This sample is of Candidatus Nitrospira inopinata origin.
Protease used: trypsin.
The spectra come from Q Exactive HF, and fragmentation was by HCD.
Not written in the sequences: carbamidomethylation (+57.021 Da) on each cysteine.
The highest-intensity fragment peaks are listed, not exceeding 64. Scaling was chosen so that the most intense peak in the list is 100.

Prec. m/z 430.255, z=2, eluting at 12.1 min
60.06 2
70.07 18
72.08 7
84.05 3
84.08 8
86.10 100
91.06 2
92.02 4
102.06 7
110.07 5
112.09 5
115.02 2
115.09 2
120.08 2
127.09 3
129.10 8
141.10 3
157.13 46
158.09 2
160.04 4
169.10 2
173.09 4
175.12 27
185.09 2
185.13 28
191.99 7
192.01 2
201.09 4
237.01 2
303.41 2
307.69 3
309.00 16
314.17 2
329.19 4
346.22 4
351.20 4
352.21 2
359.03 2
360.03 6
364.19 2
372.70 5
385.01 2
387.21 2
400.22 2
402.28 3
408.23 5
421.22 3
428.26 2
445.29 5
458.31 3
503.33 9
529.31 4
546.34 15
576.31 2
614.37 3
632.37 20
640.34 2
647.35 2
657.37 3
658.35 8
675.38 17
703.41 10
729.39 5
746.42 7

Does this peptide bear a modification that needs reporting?
Yes. Modification(s): carbamylation on K6.

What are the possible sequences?
LAETVK[Carbamyl]R
Conf.: high, 90%
Alternative assignments: nothing close

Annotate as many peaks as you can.
y1 +R = 175.12 | y2 +K[Carbamyl] = 346.22 | y3 +V = 445.29 | y4 +T = 546.34 | y5 +E = 675.38 | y6 +A = 746.42 | b2 +LA = 185.13 | b3 +E = 314.17 | y1-NH3 = 158.09 | y2-NH3 = 329.19 | y3-NH3 = 428.26 | y4-NH3 = 529.31 | y5-H2O = 657.37 | y5-NH3 = 658.35 | y6-NH3 = 729.39 | a2 = 157.13 | internal AE-CO = 173.09 | internal AE = 201.09 | imm V = 72.08 | imm E-H2O = 84.05 | imm L/I = 86.10 | imm E = 102.06 | imm R-NH3 = 112.09

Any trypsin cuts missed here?
It has none.

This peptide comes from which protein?
Pyruvate:ferredoxin oxidoreductase, delta subunit (porD, A0A0S4KTY3), residues 187 to 193.

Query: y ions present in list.
y1, y2, y3, y4, y5 and y6.

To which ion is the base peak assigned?
The peak at m/z 86.10 belongs to imm L/I, i.e. the immonium ion of leucine or isoleucine.